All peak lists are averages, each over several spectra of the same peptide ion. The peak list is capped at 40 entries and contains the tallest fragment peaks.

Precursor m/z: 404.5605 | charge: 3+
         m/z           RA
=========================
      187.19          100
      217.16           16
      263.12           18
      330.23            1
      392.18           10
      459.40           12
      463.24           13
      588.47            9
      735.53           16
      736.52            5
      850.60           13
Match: TIFDFEAIKK, probable, 90%
Modified residues: none; Theoretical neutral mass: 1210.6598 Da; Explained intensity: 73%
Peaks accounted for: 459.40 (y4+), 588.47 (y5+), 735.53 (y6+), 850.60 (y7+), 187.19 (a2+), 736.52 (y6+ 13C)

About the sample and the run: Derived from Zea mays. How were the ions fragmented? By HCD. Fragments were measured at unit resolution, so match them within 0.5 m/z.